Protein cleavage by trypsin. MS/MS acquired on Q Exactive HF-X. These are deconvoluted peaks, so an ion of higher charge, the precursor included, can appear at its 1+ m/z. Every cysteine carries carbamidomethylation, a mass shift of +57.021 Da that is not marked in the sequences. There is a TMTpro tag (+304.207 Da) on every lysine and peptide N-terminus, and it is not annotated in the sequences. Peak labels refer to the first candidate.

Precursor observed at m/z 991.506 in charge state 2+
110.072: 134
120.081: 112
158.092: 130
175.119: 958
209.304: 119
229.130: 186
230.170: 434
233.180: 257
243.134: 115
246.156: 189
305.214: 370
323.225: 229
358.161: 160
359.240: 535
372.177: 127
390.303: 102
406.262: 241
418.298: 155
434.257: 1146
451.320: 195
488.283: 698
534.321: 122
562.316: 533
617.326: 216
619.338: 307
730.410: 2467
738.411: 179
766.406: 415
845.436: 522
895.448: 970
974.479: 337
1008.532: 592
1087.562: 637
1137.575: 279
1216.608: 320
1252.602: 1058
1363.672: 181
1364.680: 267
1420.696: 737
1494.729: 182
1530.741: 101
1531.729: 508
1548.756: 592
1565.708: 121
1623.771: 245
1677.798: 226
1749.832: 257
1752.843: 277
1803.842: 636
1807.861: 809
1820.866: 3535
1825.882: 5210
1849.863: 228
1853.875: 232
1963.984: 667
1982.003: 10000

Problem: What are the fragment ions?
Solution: 1982.003 prec | 730.410 y6 | 434.257 b1 | 1252.602 b8 | 895.448 b5 | 175.119 y1 | 1420.696 y12 | 488.283 y4 | 1087.562 y9 | 1008.532 b6 | 1548.756 y13 | 359.240 y3 | 562.316 b2 | 845.436 y7 | 1531.729 y13-NH3 | 766.406 b4 | 305.214 intact tag | 974.479 y8 | 1216.608 y10 | 619.338 b3 | 1137.575 b7 | 1364.680 y11 iso1 | 1623.771 b11 | 406.262 a1 | 617.326 y5 | 246.156 y2 | 229.130 y2-NH3 | 1494.729 b10 | 1363.672 y11 | 738.411 a4 | 358.161 int(IED) | 158.092 y1-NH3 | 372.177 int(EIE) | 534.321 a2 | 243.134 int(EI) | 120.081 immonium F | 1530.741 y13-H2O

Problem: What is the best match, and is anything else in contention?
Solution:
- EQGFEIEDIEEIAR - secure, 99%

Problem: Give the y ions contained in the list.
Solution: y1, y2, y3, y4, y5, y6, y7, y8, y9, y10, y11, y12 and y13.

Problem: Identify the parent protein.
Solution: Adenosine kinase (ADK, A0A9F5IHS7), residues 249 to 262.

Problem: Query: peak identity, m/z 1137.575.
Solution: You are looking at b7 at m/z 1137.575, which corresponds to the first 7 residues (EQGFEIE), charge 1+.

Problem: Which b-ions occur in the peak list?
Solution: b1, b2, b3, b4, b5, b6, b7, b8, b10 and b11.